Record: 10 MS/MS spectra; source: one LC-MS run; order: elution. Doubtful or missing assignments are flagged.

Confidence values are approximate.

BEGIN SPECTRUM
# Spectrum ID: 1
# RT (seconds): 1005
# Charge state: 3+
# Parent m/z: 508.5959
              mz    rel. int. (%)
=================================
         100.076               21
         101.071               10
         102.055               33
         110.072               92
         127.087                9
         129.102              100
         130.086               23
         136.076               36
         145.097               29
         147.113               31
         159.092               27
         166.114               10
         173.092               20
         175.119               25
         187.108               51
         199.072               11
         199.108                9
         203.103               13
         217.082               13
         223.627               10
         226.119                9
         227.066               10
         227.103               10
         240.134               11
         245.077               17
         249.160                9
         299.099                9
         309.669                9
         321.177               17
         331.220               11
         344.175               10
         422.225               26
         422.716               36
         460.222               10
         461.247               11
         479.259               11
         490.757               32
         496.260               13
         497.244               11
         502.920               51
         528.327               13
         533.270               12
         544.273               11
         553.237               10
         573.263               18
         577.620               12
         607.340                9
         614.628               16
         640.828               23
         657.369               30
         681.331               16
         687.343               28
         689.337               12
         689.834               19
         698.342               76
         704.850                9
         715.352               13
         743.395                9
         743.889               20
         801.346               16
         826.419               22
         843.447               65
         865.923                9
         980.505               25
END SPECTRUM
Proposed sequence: KDNSVHWERPQK [confident]
Formula: C66H102N22O20 | Precursor mass error: +1.2 ppm | Source protein: Alpha-2-macroglobulin (A2M, P01023) | Protein's organism: Homo sapiens | Residues the ladder does not order: N3-V5, R9-Q11
Marked peaks:
147.11 → y1+
528.33 → y4+
657.37 → y5+
843.45 → y6+
422.23 → y6++
980.51 → y7+
490.76 → y7++
640.83 → y10++
698.34 → y11++
544.27 → b5+
681.33 → b6+
689.34 → b11++
129.10 → y1-H2O+
130.09 → y1-NH3+
826.42 → y6-NH3+
689.83 → y11-NH3++
226.12 → b2-H2O+
227.10 → b2-NH3+
502.92 → p-NH3+++
187.11 → internal SV
101.07 → imm. Q
102.06 → imm. E
110.07 → imm. H
159.09 → imm. W

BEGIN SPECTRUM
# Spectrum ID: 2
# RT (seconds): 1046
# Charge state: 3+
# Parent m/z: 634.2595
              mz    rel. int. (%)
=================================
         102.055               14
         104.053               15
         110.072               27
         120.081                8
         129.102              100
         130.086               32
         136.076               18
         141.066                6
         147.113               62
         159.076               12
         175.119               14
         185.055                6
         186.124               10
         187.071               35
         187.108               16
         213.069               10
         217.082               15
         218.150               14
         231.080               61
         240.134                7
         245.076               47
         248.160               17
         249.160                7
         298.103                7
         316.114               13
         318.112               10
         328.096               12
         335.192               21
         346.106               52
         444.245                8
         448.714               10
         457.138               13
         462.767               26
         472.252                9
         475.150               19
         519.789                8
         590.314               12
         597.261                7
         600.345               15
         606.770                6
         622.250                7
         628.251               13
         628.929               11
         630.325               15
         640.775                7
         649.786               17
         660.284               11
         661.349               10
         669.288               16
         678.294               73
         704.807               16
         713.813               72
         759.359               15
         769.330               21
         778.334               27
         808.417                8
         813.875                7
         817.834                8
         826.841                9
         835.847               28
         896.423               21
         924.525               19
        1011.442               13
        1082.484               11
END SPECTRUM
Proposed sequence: (fo)-MADEAGSEADHEGTHSTK [likely]
Marked peaks:
147.11 → y1+
248.16 → y2+
335.19 → y3+
472.25 → y4+
630.33 → y6+
759.36 → y7+
896.42 → y8+
448.71 → y8++
1011.44 → y9+
1082.48 → y10+
649.79 → y12++
678.29 → y13++
713.81 → y14++
778.33 → y15++
835.85 → y16++
231.08 → b2+
346.11 → b3+
475.15 → b4+
129.10 → y1-H2O+
130.09 → y1-NH3+
597.26 → y11-H2O++
640.78 → y12-H2O++
669.29 → y13-H2O++
704.81 → y14-H2O++
769.33 → y15-H2O++
826.84 → y16-H2O++
213.07 → b2-H2O+
328.10 → b3-H2O+
457.14 → b4-H2O+
318.11 → a3+
628.25 → p-H2O+++
141.07 → internal GT-H2O
159.08 → internal GT
187.07 → internal AD
217.08 → internal SE
245.08 → internal DE
298.10 → internal ADE-H2O
316.11 → internal ADE
102.06 → imm. E
104.05 → imm. M
110.07 → imm. H

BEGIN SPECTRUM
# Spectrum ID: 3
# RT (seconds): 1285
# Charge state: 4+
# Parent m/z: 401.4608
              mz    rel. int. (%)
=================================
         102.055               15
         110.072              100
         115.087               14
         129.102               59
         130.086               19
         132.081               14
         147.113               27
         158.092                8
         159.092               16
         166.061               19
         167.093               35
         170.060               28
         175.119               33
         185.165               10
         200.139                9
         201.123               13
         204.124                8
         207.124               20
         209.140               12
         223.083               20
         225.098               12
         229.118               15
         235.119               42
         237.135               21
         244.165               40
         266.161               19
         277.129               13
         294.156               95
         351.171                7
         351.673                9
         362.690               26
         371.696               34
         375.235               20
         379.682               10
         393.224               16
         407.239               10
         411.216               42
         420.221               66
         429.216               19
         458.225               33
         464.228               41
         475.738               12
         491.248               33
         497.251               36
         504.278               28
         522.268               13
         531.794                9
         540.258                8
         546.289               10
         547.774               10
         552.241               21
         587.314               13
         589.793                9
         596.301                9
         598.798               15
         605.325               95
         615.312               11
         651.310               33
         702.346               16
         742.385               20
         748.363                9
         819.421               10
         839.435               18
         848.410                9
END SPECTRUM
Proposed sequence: LVH(cam)VEEPHTETVR [probable]
Formula: C69H111N21O23 | Precursor mass error: -1.3 ppm | Source protein: Alpha-2-macroglobulin (A2M, P01023) | Protein's organism: Homo sapiens | Residues the ladder does not order: V4-E6, T11-V12
Marked peaks:
175.12 → y1+
375.24 → y3+
504.28 → y4+
605.33 → y5+
742.39 → y6+
371.70 → y6++
839.44 → y7+
420.22 → y7++
598.80 → y10++
464.23 → y11+++
497.25 → y12+++
407.24 → b3+
204.12 → b3++
158.09 → y1-NH3+
587.31 → y5-H2O+
362.69 → y6-H2O++
411.22 → y7-H2O++
475.74 → y8-H2O++
540.26 → y9-H2O++
589.79 → y10-H2O++
185.17 → a2+
201.12 → internal TV
207.12 → internal PH-CO
229.12 → internal VE
235.12 → internal PH
266.16 → internal VH(cam)-CO
294.16 → internal VH(cam)
393.22 → internal VH(cam)V
522.27 → internal VH(cam)VE
552.24 → internal H(cam)VEE
102.06 → imm. E
110.07 → imm. H

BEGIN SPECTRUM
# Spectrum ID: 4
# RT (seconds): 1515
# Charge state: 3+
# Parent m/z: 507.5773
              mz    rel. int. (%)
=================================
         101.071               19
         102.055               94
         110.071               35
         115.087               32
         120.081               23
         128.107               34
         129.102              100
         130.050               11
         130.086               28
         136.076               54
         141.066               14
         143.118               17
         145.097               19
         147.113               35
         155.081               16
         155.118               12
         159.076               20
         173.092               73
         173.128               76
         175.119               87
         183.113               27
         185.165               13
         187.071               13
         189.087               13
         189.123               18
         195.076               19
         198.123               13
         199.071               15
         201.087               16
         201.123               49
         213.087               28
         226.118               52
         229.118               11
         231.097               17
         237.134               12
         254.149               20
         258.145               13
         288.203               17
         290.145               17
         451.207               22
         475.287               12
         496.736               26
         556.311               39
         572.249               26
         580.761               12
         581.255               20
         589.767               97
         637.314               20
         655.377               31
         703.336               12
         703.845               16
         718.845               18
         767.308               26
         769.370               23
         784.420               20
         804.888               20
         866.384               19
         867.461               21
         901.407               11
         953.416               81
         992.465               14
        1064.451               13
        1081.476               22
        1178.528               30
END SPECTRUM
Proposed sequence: VTAAPQSVC(gsh)ALR [probable]
Formula: C61H105N19O22S2 | Precursor mass error: -1.5 ppm | Source protein: Alpha-2-macroglobulin (A2M, P01023) | Protein's organism: Homo sapiens | Residues the ladder does not order: V1-T2, V8-A10
Marked peaks:
175.12 → y1+
288.20 → y2+
866.38 → y5+
953.42 → y6+
1081.48 → y7+
1178.53 → y8+
589.77 → y8++
201.12 → b2+
1064.45 → y7-NH3+
580.76 → y8-H2O++
581.26 → y8-NH3++
183.11 → b2-H2O+
254.15 → b3-H2O+
173.13 → a2+
101.07 → imm. Q

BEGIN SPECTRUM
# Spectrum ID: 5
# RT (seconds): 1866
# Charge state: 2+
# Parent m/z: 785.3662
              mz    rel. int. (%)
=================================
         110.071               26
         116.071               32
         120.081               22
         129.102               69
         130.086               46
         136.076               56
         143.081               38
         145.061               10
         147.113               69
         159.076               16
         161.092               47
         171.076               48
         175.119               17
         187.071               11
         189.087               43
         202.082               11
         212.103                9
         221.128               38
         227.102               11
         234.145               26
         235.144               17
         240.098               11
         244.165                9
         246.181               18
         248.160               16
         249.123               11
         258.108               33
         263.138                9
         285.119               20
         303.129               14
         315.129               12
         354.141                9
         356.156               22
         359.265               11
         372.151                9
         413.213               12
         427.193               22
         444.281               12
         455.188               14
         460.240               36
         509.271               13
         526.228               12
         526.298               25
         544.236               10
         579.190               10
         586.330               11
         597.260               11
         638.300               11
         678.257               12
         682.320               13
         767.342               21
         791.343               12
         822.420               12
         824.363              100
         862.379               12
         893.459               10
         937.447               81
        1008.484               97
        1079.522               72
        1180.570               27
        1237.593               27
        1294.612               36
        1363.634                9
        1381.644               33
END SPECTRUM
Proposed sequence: STSGGTAALGC(gsh)LVK [probable]
Formula: C62H108N18O25S2 | Precursor mass error: +0.3 ppm | Residues the ladder does not order: S1-T2
Marked peaks:
147.11 → y1+
246.18 → y2+
359.27 → y3+
767.34 → y4+
824.36 → y5+
937.45 → y6+
1008.48 → y7+
1079.52 → y8+
1180.57 → y9+
1237.59 → y10+
1294.61 → y11+
1381.64 → y12+
189.09 → b2+
129.10 → y1-H2O+
130.09 → y1-NH3+
1363.63 → y12-H2O+
682.32 → y12-H2O++
171.08 → b2-H2O+
258.11 → b3-H2O+
315.13 → b4-H2O+
372.15 → b5-H2O+
544.24 → b7-H2O+
161.09 → a2+
143.08 → internal AA
145.06 → internal SG
159.08 → internal GT
202.08 → internal SGG
303.13 → internal TSGG
579.19 → internal LGC(gsh)
678.26 → internal GC(gsh)LV

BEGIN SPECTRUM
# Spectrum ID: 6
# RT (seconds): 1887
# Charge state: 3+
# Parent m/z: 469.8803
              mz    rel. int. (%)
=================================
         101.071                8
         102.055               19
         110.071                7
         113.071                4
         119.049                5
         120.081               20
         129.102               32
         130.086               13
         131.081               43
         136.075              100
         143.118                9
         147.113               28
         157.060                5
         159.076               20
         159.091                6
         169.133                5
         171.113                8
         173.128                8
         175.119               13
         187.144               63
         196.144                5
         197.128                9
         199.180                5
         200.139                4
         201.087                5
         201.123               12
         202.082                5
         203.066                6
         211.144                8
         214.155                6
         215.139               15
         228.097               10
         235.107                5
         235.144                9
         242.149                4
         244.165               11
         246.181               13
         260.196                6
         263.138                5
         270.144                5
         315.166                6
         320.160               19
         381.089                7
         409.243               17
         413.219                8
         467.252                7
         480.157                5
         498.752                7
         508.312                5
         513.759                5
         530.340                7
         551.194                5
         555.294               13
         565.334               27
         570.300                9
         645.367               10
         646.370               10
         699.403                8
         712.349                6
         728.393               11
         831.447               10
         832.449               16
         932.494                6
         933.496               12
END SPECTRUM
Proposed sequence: SC(cys)AVAEYGVYVK [probable]
Formula: C61H94N14O20S2 | Precursor mass error: -1.4 ppm | Residues the ladder does not order: S1-A3
Marked peaks:
147.11 → y1+
246.18 → y2+
409.24 → y3+
508.31 → y4+
565.33 → y5+
728.39 → y6+
381.09 → b3+
480.16 → b4+
551.19 → b5+
129.10 → y1-H2O+
130.09 → y1-NH3+
242.15 → internal AVA
320.16 → internal YGV
102.06 → imm. E
136.08 → imm. Y

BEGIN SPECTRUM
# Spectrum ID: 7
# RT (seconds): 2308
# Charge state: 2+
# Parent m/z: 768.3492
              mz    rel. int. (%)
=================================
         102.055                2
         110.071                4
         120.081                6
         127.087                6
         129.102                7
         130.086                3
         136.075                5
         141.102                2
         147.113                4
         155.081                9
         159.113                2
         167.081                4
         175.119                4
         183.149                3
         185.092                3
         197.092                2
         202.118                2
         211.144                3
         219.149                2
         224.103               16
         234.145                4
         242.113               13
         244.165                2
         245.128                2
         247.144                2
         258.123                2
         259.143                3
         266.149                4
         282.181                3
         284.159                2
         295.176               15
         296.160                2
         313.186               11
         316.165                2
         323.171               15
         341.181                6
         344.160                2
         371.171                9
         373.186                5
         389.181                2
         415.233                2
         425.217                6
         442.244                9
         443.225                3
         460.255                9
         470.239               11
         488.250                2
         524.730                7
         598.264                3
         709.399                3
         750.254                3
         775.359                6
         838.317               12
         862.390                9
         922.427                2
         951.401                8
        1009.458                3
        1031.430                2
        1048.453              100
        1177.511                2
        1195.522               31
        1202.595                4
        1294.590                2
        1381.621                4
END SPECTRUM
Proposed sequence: GPSVFPLAPC(gsh)SR [probable]
Formula: C65H102N18O21S2 | Precursor mass error: -4.5 ppm | Residues the ladder does not order: G1-P2, A8-S11
Marked peaks:
175.12 → y1+
838.32 → y5+
951.40 → y6+
1048.45 → y7+
524.73 → y7++
1195.52 → y8+
598.26 → y8++
1294.59 → y9+
1381.62 → y10+
155.08 → b2+
242.11 → b3+
341.18 → b4+
488.25 → b5+
750.25 → y4-NH3+
1031.43 → y7-NH3+
1177.51 → y8-H2O+
224.10 → b3-H2O+
323.17 → b4-H2O+
470.24 → b5-H2O+
127.09 → a2+
313.19 → a4+
460.26 → a5+
167.08 → internal PS-H2O
183.15 → internal PL-CO
185.09 → internal PS
211.14 → internal PL
219.15 → internal VF-CO
245.13 → internal FP
247.14 → internal VF
266.15 → internal PSV-H2O
282.18 → internal PLA
284.16 → internal PSV
120.08 → imm. F

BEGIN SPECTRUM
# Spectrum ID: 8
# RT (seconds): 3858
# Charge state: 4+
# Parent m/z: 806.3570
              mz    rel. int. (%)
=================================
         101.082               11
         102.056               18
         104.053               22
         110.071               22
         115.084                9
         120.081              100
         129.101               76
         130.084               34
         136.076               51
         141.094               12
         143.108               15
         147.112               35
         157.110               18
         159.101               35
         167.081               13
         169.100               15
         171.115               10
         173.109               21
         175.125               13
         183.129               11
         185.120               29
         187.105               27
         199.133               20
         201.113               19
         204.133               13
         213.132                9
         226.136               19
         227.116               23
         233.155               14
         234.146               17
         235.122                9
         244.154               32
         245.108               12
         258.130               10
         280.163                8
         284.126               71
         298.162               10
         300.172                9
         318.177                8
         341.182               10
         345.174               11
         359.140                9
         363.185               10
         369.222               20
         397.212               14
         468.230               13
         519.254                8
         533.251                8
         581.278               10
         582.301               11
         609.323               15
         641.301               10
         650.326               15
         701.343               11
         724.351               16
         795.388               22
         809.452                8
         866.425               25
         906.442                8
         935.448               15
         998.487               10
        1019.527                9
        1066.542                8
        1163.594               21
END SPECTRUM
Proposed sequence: SHC(gsh)IAEVENDEMPADLPSLAADFVESK [unlikely]
Marked peaks:
147.11 → y1+
234.15 → y2+
363.19 → y3+
609.32 → y5+
724.35 → y6+
795.39 → y7+
866.43 → y8+
1066.54 → y10+
1163.59 → y11+
582.30 → y11++
129.10 → y1-H2O+
130.08 → y1-NH3+
345.17 → y3-H2O+
284.13 → internal PAD
102.06 → imm. E
104.05 → imm. M
110.07 → imm. H
120.08 → imm. F

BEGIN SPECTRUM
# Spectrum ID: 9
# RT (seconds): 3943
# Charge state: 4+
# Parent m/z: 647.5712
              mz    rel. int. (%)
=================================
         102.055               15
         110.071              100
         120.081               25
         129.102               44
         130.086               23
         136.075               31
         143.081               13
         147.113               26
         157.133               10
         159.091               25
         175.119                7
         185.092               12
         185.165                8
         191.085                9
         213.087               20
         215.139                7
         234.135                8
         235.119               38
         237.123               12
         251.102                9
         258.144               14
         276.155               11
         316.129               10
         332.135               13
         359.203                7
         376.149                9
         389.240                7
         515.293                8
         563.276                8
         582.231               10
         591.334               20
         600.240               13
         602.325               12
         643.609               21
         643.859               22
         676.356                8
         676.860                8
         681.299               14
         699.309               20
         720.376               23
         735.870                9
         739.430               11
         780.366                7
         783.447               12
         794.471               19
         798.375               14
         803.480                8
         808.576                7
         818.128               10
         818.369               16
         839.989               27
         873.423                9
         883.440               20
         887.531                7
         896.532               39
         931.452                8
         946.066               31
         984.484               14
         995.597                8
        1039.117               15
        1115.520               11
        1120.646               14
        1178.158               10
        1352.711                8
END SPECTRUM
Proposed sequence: SMGGKEDLIWELLNQAQEH(cam)FGK [unlikely]; alternatively SMGGKEDLIWELLNQAQE(cam)HFGK [unlikely]
Marked peaks for the leading candidate:
147.11 → y1+
873.42 → y7+
1115.52 → y9+
735.87 → y12++
818.37 → b8+
931.45 → b9+
129.10 → y1-H2O+
130.09 → y1-NH3+
191.09 → a2+
102.06 → imm. E
110.07 → imm. H
120.08 → imm. F
159.09 → imm. W

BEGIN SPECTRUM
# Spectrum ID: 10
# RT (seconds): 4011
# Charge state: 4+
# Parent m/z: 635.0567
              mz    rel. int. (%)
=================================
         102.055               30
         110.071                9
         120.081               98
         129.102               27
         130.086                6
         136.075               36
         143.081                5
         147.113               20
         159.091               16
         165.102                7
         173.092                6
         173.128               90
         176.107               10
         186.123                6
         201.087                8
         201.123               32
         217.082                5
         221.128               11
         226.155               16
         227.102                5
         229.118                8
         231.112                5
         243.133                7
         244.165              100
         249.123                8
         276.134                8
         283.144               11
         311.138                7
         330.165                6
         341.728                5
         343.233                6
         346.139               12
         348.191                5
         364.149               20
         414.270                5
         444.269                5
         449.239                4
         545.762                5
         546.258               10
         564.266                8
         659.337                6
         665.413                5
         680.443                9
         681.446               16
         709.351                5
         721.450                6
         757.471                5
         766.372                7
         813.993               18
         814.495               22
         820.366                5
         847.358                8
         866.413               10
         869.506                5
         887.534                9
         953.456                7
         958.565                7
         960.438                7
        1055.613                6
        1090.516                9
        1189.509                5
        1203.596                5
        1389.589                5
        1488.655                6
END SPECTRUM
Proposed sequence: SLFTDLEAENDVLHC(cys)VAFAVPK [probable]
Formula: C112H173N27O36S2 | Precursor mass error: -0.0 ppm | Source protein: Alpha-2-macroglobulin (A2M, P01023) | Protein's organism: Homo sapiens | Residues the ladder does not order: S1-L2, L6-E7, A8-E9, D11-V12, C15-F18
Marked peaks:
147.11 → y1+
244.17 → y2+
343.23 → y3+
414.27 → y4+
953.46 → y8+
1090.52 → y9+
545.76 → y9++
1203.60 → y10+
709.35 → y12++
766.37 → y13++
866.41 → y15++
201.12 → b2+
348.19 → b3+
449.24 → b4+
564.27 → b5+
129.10 → y1-H2O+
130.09 → y1-NH3+
226.16 → y2-H2O+
546.26 → b5-H2O+
659.34 → b6-H2O+
173.13 → a2+
173.09 → internal EA-CO
201.09 → internal EA
217.08 → internal TD
221.13 → internal FT-CO
229.12 → internal DL
231.11 → internal FT-H2O
243.13 → internal LE
249.12 → internal FT
330.17 → internal TDL
346.14 → internal FTD-H2O
364.15 → internal FTD
102.06 → imm. E
110.07 → imm. H
120.08 → imm. F

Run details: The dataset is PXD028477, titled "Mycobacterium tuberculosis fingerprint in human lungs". Species in the dataset: Homo sapiens and Mycobacterium tuberculosis H37Rv. EBC lyophilised; 35 µg protein in 5% SDS, TCEP/chloroacetamide, S-Trap trypsin digestion; nanoLC C18 50 cm, 60 min gradient, Q Exactive HF-X DDA top12 HCD; Mascot search against human and M. tuberculosis H37Rv. Recorded for this sample: material: exhaled breath condensate; extract: total protein, trypsin digest. Digestion of the proteins employed trypsin. The peptides were measured on Q Exactive HF-X.